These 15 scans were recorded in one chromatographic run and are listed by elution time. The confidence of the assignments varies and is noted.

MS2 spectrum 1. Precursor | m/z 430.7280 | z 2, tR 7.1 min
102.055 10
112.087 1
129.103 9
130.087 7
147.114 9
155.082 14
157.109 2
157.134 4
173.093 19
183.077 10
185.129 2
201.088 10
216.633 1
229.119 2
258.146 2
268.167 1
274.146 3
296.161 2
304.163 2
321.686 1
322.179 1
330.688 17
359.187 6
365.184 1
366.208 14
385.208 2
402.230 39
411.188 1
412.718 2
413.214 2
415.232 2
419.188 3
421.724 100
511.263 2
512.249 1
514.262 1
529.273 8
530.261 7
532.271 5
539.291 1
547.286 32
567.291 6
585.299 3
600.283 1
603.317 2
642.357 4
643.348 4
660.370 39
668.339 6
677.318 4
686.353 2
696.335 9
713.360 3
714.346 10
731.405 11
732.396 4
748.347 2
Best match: EALDREK
Est. probability: 85%
Alternative assignments: nothing close
Peak annotations:
147.11,y(1) +K
547.29,y(4) +DRE
274.15,y(4)++
660.37,y(5) +L
330.69,y(5)++
731.41,y(6) +A
366.21,y(6)++
201.09,b(2) +EA
585.30,b(5) +LDR
714.35,b(6) +E
129.10,y(1)-H2O
130.09,y(1)-NH3
258.15,y(2)-H2O
415.23,y(3)-NH3
529.27,y(4)-H2O
530.26,y(4)-NH3
642.36,y(5)-H2O
643.35,y(5)-NH3
321.69,y(5)-H2O++
322.18,y(5)-NH3++
183.08,b(2)-H2O
296.16,b(3)-H2O
411.19,b(4)-H2O
567.29,b(5)-H2O
696.34,b(6)-H2O
102.06,a(1)
173.09,a(2)
686.35,a(6)
421.72,precursor-H2O++
157.13,AL-CO internal
185.13,AL internal
229.12,LD internal
514.26,LDRE internal
112.09,imm(R-NH3)

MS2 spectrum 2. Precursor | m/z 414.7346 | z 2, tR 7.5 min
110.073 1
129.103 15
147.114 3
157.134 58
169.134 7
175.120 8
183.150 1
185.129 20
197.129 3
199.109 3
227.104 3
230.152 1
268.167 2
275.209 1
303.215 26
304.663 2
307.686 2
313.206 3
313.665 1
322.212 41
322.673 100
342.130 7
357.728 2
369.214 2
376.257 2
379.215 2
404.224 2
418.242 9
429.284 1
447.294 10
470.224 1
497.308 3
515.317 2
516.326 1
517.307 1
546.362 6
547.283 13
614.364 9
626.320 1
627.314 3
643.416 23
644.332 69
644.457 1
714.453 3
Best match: ALPEDKR
Est. probability: 95%
Alternative assignments: nothing close
Peak annotations:
175.12,y(1) +R
303.22,y(2) +K
418.24,y(3) +D
547.28,y(4) +E
644.33,y(5) +P
322.67,y(5)++
379.22,y(6)++ +L
185.13,b(2) +AL
627.31,y(5)-NH3
313.67,y(5)-H2O++
157.13,a(2)
199.11,PE-CO internal
227.10,PE internal
342.13,PED internal
470.22,PEDK internal

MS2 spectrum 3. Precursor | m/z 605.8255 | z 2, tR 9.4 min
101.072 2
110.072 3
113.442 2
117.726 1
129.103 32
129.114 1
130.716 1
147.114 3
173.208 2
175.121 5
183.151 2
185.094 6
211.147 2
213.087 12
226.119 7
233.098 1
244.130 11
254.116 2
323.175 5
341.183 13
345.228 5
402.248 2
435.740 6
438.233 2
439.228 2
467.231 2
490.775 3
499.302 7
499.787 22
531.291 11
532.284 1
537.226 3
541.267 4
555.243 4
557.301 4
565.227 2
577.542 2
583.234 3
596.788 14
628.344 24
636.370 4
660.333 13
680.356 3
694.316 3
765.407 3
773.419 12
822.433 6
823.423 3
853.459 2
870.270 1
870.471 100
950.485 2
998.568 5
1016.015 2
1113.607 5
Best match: PDKPIEGEK[+42.0106]R
Est. probability: 99%
Alternative assignments: nothing close
Peak annotations:
175.12,y(1) +R
345.23,y(2) +K[+42.0106]
531.29,y(4) +GE
660.33,y(5) +E
773.42,y(6) +I
870.47,y(7) +P
435.74,y(7)++
998.57,y(8) +K
499.79,y(8)++
557.30,y(9)++ +D
213.09,b(2) +PD
341.18,b(3) +K
438.23,b(4) +P
323.18,b(3)-H2O
185.09,a(2)
183.15,PI-CO internal
211.15,PI internal
244.13,DK internal
129.11,imm(R)

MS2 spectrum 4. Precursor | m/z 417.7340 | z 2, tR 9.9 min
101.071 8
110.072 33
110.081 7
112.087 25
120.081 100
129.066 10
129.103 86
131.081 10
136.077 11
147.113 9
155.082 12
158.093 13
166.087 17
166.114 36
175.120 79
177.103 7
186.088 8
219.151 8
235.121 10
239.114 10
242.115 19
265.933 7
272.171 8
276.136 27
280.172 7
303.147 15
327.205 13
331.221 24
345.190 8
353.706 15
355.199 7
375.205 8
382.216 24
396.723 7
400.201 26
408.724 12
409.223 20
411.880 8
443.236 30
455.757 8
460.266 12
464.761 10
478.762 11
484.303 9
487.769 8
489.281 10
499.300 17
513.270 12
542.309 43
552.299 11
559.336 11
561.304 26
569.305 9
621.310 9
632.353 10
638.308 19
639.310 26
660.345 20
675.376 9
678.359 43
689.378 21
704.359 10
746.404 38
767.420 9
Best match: AGFVERR
Est. probability: 95%
Alternative assignments: nothing close
Peak annotations:
175.12,y(1) +R
331.22,y(2) +R
460.27,y(3) +E
559.34,y(4) +V
280.17,y(4)++
353.71,y(5)++ +F
382.22,y(6)++ +G
129.07,b(2) +AG
276.14,b(3) +F
375.21,b(4) +V
660.35,b(6) +ER
158.09,y(1)-NH3
443.24,y(3)-NH3
542.31,y(4)-NH3
689.38,y(5)-NH3
345.19,y(5)-NH3++
746.40,y(6)-NH3
101.07,a(2)
632.35,a(6)
409.22,precursor-NH3++
112.09,imm(R-NH3)
120.08,imm(F)

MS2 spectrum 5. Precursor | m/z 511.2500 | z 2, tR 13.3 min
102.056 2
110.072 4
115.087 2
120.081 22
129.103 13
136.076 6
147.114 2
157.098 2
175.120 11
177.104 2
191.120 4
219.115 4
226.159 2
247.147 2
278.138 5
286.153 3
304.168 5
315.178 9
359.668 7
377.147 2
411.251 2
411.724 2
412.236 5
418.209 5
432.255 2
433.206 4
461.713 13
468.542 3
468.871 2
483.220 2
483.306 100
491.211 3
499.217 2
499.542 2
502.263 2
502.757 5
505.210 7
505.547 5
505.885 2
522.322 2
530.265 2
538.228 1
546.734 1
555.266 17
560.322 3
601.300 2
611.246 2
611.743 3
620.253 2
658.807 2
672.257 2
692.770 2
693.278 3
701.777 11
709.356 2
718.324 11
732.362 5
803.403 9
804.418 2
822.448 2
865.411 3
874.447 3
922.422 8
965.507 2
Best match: VGFYHQDR
Est. probability: 90%
Alternative assignments: nothing close
Peak annotations:
175.12,y(1) +R
418.21,y(3) +QD
555.27,y(4) +H
278.14,y(4)++
718.32,y(5) +Y
359.67,y(5)++
865.41,y(6) +F
433.21,y(6)++
922.42,y(7) +G
461.71,y(7)++
157.10,b(2) +VG
304.17,b(3) +F
732.36,b(6) +YHQ
286.15,b(3)-H2O
129.10,a(2)
110.07,imm(H)
120.08,imm(F)
136.08,imm(Y)

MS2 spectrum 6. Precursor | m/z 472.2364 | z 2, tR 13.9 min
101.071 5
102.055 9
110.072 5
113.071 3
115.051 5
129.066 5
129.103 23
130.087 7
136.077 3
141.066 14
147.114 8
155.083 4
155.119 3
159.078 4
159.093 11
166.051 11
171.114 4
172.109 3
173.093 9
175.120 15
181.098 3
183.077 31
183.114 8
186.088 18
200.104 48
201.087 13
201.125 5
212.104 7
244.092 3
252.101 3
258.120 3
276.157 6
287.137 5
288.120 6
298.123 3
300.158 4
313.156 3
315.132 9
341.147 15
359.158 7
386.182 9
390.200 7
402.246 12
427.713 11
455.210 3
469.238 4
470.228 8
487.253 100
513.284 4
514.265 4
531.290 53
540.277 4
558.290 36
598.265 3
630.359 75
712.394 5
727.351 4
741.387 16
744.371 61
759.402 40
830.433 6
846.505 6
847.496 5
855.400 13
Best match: AQWAPNEK
Est. probability: 99%
Alternative assignments: nothing close
Peak annotations:
147.11,y(1) +K
276.16,y(2) +E
390.20,y(3) +N
487.25,y(4) +P
558.29,y(5) +A
744.37,y(6) +W
200.10,b(2) +AQ
386.18,b(3) +W
129.10,y(1)-H2O
130.09,y(1)-NH3
469.24,y(4)-H2O
470.23,y(4)-NH3
540.28,y(5)-H2O
727.35,y(6)-NH3
855.40,y(7)-NH3
427.71,y(7)-H2O++
183.08,b(2)-NH3
172.11,a(2)
212.10,PN internal
244.09,NE internal
341.15,PNE internal
101.07,imm(Q)
102.06,imm(E)
159.09,imm(W)

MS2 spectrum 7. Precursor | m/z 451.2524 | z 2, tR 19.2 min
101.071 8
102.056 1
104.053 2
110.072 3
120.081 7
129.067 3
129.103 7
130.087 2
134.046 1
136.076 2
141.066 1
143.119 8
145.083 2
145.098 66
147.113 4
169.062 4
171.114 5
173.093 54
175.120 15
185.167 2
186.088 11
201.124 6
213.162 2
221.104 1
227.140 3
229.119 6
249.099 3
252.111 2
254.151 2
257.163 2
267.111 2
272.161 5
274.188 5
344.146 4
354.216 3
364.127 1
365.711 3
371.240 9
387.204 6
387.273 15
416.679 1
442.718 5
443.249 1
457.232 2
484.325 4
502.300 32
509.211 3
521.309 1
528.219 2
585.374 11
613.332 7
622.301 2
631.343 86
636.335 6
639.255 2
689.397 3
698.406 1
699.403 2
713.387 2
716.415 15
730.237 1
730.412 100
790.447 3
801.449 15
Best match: GQMTLPVR
Est. probability: 45%
Alternative assignments: GQMTIPVR, probability 45%
I/L variants: identical fragment masses.
Peak annotations (first sequence):
175.12,y(1) +R
274.19,y(2) +V
371.24,y(3) +P
484.33,y(4) +L
585.37,y(5) +T
716.42,y(6) +M
186.09,b(2) +GQ
257.16,y(2)-NH3
354.22,y(3)-NH3
698.41,y(6)-H2O
169.06,b(2)-NH3
101.07,imm(Q)
104.05,imm(M)

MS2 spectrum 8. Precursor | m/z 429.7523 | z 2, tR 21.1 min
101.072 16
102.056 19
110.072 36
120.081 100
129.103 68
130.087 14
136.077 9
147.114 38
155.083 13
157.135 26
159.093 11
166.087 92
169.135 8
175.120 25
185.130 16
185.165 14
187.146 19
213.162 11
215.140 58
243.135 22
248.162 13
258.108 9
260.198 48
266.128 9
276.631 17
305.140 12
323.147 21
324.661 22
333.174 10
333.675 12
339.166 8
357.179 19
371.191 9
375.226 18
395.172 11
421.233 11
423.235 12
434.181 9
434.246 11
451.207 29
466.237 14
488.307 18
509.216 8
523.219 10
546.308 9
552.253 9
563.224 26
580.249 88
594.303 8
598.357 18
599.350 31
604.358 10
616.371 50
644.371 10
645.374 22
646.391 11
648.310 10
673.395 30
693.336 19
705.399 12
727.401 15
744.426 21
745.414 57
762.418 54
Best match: LEQLDLK
Est. probability: 95%
Alternative assignments: nothing close
Peak annotations:
147.11,y(1) +K
260.20,y(2) +L
375.23,y(3) +D
488.31,y(4) +L
616.37,y(5) +Q
745.41,y(6) +E
243.14,b(2) +LE
371.19,b(3) +Q
129.10,y(1)-H2O
130.09,y(1)-NH3
598.36,y(5)-H2O
599.35,y(5)-NH3
727.40,y(6)-H2O
215.14,a(2)
357.18,QLD internal
101.07,imm(Q)
102.06,imm(E)

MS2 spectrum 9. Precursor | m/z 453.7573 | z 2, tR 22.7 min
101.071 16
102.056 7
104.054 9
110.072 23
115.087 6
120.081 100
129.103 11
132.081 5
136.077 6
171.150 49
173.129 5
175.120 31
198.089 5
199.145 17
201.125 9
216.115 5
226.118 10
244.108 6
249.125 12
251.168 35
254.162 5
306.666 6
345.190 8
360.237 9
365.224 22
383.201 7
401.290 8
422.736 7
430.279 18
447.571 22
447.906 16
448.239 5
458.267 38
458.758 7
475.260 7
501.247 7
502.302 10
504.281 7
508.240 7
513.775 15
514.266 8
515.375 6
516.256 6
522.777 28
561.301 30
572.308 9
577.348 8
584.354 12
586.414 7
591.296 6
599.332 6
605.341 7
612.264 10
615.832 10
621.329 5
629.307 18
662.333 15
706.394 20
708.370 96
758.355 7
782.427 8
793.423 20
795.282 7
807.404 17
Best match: VVFGSIER
Est. probability: 70%
Alternative assignments: nothing close
Peak annotations:
175.12,y(1) +R
504.28,y(4) +SIE
561.30,y(5) +G
708.37,y(6) +F
199.15,b(2) +VV
171.15,a(2)
102.06,imm(E)
120.08,imm(F)
Looks chimeric with: RSTIFPQMIGHTLAVHDGRK (5+), giving b(3) 345.19, y(3) 360.24, b(5) 605.34, y(7) 782.43

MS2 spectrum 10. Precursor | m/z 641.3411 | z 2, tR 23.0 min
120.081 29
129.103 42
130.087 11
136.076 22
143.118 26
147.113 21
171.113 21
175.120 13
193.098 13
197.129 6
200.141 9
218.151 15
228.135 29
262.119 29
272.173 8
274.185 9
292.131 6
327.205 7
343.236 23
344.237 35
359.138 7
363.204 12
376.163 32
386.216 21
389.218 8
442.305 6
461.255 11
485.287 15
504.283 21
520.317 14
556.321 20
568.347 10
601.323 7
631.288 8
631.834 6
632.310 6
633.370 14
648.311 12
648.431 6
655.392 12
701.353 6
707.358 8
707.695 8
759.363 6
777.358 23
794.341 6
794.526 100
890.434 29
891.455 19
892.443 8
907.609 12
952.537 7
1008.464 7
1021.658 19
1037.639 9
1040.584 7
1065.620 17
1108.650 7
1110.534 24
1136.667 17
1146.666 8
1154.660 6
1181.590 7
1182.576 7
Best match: no confident match

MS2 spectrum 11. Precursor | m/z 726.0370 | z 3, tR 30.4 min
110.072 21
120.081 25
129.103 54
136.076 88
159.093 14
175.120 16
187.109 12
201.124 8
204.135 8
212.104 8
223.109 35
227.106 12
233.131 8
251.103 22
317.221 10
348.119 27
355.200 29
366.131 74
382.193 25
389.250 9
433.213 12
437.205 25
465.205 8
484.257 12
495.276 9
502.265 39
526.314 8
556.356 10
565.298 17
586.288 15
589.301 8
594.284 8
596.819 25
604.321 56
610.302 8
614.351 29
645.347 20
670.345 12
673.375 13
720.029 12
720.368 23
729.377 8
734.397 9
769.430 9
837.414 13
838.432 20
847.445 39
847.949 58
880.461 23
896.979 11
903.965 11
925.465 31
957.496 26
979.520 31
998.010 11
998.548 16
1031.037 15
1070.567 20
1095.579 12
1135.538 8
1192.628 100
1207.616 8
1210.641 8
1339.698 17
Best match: unassigned
Part of the spectrum fits: IMHIDIDPAEIGK (2+), giving y(2) 204.14, y(3) 317.22, b(3) 382.19, b(4) 495.28, b(5) 610.30, y(6) 614.35, y(7) 729.38, y(10) 1070.57, b(10) 1135.54

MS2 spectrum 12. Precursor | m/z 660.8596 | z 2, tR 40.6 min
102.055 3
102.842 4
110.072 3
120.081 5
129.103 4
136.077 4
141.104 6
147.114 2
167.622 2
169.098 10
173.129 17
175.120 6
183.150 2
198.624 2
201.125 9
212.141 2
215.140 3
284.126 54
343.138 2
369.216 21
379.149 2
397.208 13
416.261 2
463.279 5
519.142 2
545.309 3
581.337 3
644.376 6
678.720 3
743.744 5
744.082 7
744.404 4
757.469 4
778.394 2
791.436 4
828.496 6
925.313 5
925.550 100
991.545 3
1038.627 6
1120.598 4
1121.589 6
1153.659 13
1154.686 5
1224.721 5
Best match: no peptide assigned

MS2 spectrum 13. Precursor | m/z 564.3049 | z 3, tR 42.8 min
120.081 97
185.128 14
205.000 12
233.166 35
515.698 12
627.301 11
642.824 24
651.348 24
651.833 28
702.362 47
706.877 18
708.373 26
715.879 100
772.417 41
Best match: not identified

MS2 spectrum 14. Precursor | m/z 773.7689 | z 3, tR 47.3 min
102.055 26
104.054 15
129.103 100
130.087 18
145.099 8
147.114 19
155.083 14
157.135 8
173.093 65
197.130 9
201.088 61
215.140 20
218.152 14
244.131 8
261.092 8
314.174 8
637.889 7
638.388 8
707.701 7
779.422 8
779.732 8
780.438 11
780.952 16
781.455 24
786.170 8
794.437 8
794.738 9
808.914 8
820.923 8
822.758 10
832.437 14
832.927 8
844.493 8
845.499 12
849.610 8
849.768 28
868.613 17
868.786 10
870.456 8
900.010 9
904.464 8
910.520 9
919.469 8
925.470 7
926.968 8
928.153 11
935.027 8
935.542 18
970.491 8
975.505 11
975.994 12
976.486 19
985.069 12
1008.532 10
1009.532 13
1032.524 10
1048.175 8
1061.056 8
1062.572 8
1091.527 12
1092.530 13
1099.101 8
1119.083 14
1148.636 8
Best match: unknown

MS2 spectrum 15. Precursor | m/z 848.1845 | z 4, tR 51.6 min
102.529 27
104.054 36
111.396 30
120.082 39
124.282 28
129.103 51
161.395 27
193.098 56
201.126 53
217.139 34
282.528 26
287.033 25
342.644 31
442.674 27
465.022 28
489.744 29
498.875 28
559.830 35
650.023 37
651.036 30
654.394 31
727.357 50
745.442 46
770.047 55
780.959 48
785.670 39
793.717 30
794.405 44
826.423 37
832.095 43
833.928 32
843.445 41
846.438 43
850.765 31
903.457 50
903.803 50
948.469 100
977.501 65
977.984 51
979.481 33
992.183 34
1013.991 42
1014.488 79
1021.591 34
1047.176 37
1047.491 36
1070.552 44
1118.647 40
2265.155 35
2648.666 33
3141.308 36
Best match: unassigned

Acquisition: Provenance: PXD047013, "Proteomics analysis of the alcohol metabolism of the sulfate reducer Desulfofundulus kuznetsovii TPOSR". Taxon: Desulfofundulus sp. TPOSR. Conditions of this sample: strain: TPOSR (DSM 110707); genome: GCF_011393055.1; material: cells; treatment: lactate (20 mM) as electron donor; time: mid-exponential phase. Digested with trypsin. MS2 spectra: HCD, acquired on Orbitrap Exploris 480.